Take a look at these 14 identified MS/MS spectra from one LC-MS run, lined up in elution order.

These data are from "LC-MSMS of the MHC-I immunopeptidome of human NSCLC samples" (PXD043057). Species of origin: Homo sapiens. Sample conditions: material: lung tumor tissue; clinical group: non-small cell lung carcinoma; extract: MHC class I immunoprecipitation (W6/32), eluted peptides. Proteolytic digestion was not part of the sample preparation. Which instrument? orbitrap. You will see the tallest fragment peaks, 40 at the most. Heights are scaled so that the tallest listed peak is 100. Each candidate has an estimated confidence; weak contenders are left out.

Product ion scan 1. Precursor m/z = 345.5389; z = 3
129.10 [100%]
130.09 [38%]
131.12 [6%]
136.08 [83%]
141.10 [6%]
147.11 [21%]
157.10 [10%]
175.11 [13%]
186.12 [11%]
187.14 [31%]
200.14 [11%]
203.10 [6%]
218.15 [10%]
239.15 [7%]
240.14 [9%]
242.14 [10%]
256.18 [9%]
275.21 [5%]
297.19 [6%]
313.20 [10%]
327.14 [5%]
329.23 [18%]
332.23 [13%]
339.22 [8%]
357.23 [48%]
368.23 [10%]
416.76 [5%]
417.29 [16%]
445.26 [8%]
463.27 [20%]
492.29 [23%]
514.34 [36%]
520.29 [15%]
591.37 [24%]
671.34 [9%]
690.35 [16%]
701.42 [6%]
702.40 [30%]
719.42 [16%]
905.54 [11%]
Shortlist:
* TTLQKMGKK [almost certain, 99%]
Calculated monoisotopic mass: 1033.5954 Da
Explained intensity: 40%
From protein: Chromobox protein homolog 3 (CBX3, Q13185)
Location: 6-14
Matched peaks: y1-H2O at 129.10, y1-NH3 at 130.09, y6-NH3 at 702.40, y5 at 591.37, y1 at 147.11, y4 at 463.27, y6 at 719.42, a2 at 175.11, y3 at 332.23, y4-H2O at 445.26, b2 at 203.10, y2 at 275.21, y7++ at 416.76

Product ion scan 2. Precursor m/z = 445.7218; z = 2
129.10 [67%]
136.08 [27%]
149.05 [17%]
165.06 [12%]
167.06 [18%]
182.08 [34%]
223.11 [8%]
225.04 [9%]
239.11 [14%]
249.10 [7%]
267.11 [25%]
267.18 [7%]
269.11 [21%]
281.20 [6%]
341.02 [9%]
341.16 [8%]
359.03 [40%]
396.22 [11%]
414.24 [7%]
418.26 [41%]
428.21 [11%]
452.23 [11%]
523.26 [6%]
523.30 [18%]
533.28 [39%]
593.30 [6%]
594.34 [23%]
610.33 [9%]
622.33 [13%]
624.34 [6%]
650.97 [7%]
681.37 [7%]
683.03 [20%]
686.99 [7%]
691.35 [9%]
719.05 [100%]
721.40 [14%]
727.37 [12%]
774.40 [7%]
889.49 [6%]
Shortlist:
* HEGKVASY [almost certain, 99%]
Calculated monoisotopic mass: 889.4294 Da
Explained intensity: 33%
From protein: 1,4-alpha-glucan-branching enzyme (GBE1, Q04446)
Location: 209-216
Matched peaks: b5-H2O at 533.28, y1 at 182.08, immonium Y at 136.08, b2 at 267.11, a6 at 594.34, y2 at 269.11, a2 at 239.11, b6 at 622.33, b4 at 452.23, b7-H2O at 691.35, internal EGKV at 414.24, b2-H2O at 249.10, y6 at 624.34

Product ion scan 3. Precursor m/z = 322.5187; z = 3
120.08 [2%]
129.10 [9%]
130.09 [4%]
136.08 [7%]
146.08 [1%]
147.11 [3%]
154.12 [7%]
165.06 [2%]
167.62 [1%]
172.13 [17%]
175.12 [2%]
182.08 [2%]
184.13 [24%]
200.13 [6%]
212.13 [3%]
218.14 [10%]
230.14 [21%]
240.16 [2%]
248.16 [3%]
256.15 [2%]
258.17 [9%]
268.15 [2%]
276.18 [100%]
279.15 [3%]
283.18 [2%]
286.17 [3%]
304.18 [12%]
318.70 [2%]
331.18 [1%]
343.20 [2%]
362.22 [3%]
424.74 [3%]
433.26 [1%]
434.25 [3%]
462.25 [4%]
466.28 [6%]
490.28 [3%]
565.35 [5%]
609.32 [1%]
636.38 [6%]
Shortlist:
* VETAVKRY [highly likely, 90%]
Calculated monoisotopic mass: 964.5342 Da
Explained intensity: 11%
From protein: Macrophage-expressed gene 1 protein (MPEG1, Q2M385)
Location: 334-341
Matched peaks: immonium Y at 136.08, y3 at 466.28, y5 at 636.38, y4 at 565.35, y7-H2O++ at 424.74, y5++ at 318.70, y1 at 182.08, y4++ at 283.18

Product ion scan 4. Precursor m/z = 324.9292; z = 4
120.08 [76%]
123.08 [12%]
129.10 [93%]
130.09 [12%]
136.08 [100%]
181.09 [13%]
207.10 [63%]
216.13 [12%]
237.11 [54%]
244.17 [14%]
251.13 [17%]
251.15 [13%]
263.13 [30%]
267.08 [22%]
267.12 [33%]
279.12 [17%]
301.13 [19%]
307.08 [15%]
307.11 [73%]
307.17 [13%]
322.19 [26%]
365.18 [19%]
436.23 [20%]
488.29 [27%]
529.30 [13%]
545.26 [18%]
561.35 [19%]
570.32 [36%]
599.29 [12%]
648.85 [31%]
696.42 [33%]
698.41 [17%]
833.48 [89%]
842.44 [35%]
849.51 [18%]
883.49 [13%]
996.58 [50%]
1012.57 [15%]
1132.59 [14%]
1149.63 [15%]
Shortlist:
* HYIRKYNRF [almost certain, 99%]
Calculated monoisotopic mass: 1295.6887 Da
Explained intensity: 34%
From protein: Small ribosomal subunit protein uS17 (RPS11, P62280)
Location: 94-102
Matched peaks: immonium Y at 136.08, immonium F at 120.08, y7 at 996.58, b4 at 570.32, p++ at 648.85, y2 at 322.19, y3 at 436.23, b2 at 301.13, internal YIRK at 561.35, b5 at 698.41, y6 at 883.49, y4 at 599.29

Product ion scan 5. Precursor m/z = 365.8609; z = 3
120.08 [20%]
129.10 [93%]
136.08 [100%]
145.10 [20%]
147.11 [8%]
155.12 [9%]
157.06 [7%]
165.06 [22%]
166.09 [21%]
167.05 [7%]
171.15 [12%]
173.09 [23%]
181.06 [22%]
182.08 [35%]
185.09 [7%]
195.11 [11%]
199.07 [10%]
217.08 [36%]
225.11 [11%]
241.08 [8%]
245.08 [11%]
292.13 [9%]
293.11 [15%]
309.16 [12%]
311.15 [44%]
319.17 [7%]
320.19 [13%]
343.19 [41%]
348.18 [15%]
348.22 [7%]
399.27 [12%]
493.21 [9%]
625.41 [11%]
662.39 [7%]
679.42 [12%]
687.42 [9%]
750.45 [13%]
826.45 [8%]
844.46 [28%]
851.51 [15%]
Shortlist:
* DETAKKIQY [almost certain, 99%]
Calculated monoisotopic mass: 1094.5608 Da
Explained intensity: 32%
From protein: tRNA (guanine(27)-N(2))-dimethyltransferase (TRMT1L, Q7Z2T5)
Location: 476-484
Matched peaks: immonium Y at 136.08, a2 at 217.08, y1 at 182.08, y7 at 851.51, y2-NH3 at 293.11, y6 at 750.45, y5 at 679.42, b2 at 245.08, y2-H2O at 292.13, y5-NH3 at 662.39

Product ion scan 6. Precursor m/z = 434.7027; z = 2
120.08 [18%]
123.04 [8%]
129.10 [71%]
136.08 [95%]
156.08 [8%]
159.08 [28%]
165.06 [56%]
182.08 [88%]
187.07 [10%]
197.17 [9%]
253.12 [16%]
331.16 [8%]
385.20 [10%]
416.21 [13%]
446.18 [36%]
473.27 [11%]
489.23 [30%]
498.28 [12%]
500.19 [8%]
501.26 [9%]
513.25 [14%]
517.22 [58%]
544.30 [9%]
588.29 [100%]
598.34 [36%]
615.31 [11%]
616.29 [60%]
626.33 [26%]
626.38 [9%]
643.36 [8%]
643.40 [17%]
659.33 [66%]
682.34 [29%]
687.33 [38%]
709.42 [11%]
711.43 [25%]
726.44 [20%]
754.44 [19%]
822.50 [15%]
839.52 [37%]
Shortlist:
* DACRAVAY [almost certain, 99%]
Calculated monoisotopic mass: 867.3909 Da
Explained intensity: 58%
From protein: Marginal zone B- and B1-cell-specific protein (MZB1, Q8WU39)
Location: 51-58
Matched peaks: a6 at 588.29, immonium Y at 136.08, y1 at 182.08, a7 at 659.33, b6 at 616.29, b5 at 517.22, b7 at 687.33, b4 at 446.18, a5 at 489.23, y6 at 682.34, a2 at 159.08, y2 at 253.12, b2 at 187.07, internal ACR at 331.16, b5-NH3 at 500.19

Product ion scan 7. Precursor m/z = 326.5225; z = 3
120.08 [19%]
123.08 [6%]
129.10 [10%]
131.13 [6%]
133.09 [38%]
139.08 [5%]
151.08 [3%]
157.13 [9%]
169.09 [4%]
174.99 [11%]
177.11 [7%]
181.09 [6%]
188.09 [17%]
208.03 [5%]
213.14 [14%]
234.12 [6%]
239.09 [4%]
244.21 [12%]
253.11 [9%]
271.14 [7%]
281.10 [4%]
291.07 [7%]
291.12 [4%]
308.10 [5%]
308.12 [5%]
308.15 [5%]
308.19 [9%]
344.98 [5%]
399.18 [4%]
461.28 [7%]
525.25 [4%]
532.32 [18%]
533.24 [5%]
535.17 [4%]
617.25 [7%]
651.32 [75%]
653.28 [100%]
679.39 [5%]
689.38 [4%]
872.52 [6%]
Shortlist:
* ALNFAARSK [highly likely, 90%]
Calculated monoisotopic mass: 976.5454 Da
Explained intensity: 14%
From protein: Kinesin-like protein KIF22 (KIF22, Q14807)
Location: 358-366
Matched peaks: immonium F at 120.08, y5 at 532.32, y1-H2O at 129.10, a2 at 157.13, y4 at 461.28, y6 at 679.39

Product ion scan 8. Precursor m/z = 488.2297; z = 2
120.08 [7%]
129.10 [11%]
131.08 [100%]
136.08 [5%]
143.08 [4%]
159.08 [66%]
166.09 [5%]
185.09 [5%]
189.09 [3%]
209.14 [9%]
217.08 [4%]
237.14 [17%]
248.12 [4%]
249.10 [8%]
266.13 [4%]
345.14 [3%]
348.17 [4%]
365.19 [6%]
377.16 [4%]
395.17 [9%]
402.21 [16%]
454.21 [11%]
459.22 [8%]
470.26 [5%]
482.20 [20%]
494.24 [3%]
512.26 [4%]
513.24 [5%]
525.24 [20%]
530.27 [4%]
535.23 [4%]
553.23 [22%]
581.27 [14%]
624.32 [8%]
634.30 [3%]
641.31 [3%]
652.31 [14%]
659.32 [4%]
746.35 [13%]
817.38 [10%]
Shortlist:
* SAASEQHVF [almost certain, 99%]
Calculated monoisotopic mass: 974.4458 Da
Explained intensity: 67%
From protein: Pre-mRNA-splicing factor ATP-dependent RNA helicase PRP16 (DHX38, Q92620)
Location: 31-39
Matched peaks: a2 at 131.08, b2 at 159.08, internal SEQH at 482.20, internal HV at 237.14, y3 at 402.21, y6 at 746.35, y7 at 817.38, internal EQH at 395.17, internal HV-CO at 209.14, internal QHV at 365.19, y4-NH3 at 513.24, y1 at 166.09, internal AA at 143.08, y4 at 530.27, y5 at 659.32, y4-H2O at 512.26, internal QH at 266.13, internal EQH-H2O at 377.16, internal SE at 217.08, internal SE-CO at 189.09, internal SEQ at 345.14, y5-H2O at 641.31, internal EQHV at 494.24

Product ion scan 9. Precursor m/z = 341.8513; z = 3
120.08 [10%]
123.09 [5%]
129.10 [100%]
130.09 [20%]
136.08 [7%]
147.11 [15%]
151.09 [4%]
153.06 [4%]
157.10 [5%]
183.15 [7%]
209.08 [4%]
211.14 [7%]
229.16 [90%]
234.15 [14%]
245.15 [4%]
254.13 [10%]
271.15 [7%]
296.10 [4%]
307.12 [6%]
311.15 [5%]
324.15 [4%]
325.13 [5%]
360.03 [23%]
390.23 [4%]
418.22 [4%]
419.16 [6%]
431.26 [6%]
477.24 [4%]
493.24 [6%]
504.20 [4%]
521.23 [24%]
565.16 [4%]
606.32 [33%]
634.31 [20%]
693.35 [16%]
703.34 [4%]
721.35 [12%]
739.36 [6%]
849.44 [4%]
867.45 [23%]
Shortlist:
* GVNRFCLSK [highly likely, 90%]
Calculated monoisotopic mass: 1022.5331 Da
Explained intensity: 40%
Matched peaks: a2 at 129.10, internal NRFC at 521.23, y7 at 867.45, y1-NH3 at 130.09, y1 at 147.11, y2 at 234.15, immonium F at 120.08, b2 at 157.10, y7-H2O at 849.44, internal NRF at 418.22

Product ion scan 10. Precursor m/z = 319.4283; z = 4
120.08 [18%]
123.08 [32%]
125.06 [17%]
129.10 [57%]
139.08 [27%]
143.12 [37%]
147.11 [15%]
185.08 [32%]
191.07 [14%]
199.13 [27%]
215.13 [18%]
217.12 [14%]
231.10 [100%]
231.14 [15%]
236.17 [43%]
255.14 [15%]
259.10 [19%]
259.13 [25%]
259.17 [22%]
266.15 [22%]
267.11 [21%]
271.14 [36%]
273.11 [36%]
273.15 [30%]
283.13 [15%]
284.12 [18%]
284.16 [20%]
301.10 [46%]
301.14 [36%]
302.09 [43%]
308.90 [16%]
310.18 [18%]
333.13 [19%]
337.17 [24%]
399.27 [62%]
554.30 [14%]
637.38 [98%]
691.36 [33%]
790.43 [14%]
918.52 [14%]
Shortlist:
* AVADKVHLMYK [highly likely, 90%]
Calculated monoisotopic mass: 1273.6853 Da
Explained intensity: 19%
From protein: E3 ubiquitin/ISG15 ligase TRIM25 (TRIM25, Q14258)
Location: 592-602
Matched peaks: y1-H2O at 129.10, a2 at 143.12, y5 at 691.36, b6-NH3++ at 284.16, y2 at 310.18, y1 at 147.11, y6 at 790.43, y7 at 918.52, y4 at 554.30

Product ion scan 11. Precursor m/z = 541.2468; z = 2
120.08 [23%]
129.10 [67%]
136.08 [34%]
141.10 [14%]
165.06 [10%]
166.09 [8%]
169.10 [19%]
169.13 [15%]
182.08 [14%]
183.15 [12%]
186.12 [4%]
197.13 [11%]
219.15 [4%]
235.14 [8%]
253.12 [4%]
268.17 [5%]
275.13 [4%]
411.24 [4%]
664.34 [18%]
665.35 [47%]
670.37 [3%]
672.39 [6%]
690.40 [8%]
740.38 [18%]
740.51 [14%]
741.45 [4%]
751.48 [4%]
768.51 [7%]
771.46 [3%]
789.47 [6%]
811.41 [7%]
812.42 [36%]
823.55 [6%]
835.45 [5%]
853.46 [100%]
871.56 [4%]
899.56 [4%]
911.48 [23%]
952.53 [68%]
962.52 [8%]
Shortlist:
* VPMEENSIY [highly likely, 90%]
Calculated monoisotopic mass: 1080.4798 Da
Explained intensity: 11%
From protein: Docking protein 3 (DOK3, Q7L591)
Location: 200-208
Matched peaks: immonium Y at 136.08, a2 at 169.13, y1 at 182.08, b2 at 197.13
Looks chimeric with: KVLSRALMY, 2+, precursor 540.81. Ions: y6 at 740.38, b7 at 768.51, y7 at 853.46, y8 at 952.53

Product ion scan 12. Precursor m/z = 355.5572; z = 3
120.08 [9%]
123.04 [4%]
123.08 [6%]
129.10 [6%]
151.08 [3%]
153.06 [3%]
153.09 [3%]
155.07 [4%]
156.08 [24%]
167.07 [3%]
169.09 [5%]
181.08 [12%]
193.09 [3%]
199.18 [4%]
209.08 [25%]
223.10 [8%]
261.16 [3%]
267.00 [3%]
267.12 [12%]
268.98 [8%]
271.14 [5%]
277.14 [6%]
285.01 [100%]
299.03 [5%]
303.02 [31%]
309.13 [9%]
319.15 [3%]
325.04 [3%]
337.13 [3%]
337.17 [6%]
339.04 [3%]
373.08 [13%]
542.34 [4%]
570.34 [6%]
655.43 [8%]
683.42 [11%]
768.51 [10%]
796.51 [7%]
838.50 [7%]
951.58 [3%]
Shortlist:
* LLNSRVLLH [highly likely, 85%]
Calculated monoisotopic mass: 1063.6502 Da
Explained intensity: 19%
From protein: Patatin-like phospholipase domain-containing protein 6 (PNPLA6, Q8IY17)
Location: 523-531
Matched peaks: y1 at 156.08, b6 at 683.42, a7 at 768.51, a6 at 655.43, b7 at 796.51, y7 at 838.50, a2 at 199.18, y8 at 951.58

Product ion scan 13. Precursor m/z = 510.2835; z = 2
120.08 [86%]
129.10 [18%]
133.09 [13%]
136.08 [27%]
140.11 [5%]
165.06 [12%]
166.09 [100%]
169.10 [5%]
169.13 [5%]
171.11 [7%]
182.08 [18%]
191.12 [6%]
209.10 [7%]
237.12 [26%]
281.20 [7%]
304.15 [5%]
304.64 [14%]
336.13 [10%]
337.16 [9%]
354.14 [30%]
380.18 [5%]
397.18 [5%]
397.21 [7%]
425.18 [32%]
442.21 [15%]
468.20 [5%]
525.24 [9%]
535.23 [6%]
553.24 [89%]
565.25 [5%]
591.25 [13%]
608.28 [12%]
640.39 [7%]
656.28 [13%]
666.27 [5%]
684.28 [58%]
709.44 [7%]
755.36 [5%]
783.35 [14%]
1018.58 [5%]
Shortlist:
* APVKMLPTY [highly likely, 90%]
Calculated monoisotopic mass: 1018.5521 Da
Explained intensity: 8%
From protein: Hexokinase-2 (HK2, P52789)
Location: 507-515
Matched peaks: immonium Y at 136.08, y1 at 182.08, b6 at 640.39, b2 at 169.10, y3 at 380.18
Looks chimeric with: SEHAQMVAF, 2+, precursor 510.23. Ions: y1 at 166.09, y2 at 237.12, b3 at 354.14, b4 at 425.18, b5 at 553.24, b6 at 684.28, b7 at 783.35

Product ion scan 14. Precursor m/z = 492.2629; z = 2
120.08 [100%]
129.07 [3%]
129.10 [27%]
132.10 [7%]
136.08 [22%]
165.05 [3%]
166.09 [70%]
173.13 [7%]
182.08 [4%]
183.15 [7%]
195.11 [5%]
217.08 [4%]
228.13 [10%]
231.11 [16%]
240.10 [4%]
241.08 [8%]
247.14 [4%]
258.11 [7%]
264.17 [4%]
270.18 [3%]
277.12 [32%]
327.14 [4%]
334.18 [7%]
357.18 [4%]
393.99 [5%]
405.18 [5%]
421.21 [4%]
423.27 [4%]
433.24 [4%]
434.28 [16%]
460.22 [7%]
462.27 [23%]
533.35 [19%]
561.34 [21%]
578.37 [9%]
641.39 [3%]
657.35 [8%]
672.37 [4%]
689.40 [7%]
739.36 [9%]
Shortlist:
* KYGIVQEF [almost certain, 99%]
Calculated monoisotopic mass: 982.5124 Da
Explained intensity: 71%
From protein: Microtubule cross-linking factor 2 (MTCL2, O94964)
Location: 1524-1531
Matched peaks: immonium F at 120.08, y1 at 166.09, y2-H2O at 277.12, b4 at 462.27, immonium Y at 136.08, b5 at 561.34, a5 at 533.35, a4 at 434.28, internal VQ at 228.13, internal YGI at 334.18, internal QE at 258.11, b6 at 689.40, y3-H2O at 405.18, internal QE-H2O at 240.10, b6-NH3 at 672.37, internal VQE at 357.18, internal YGIV at 433.24, a2 at 264.17, internal GIV at 270.18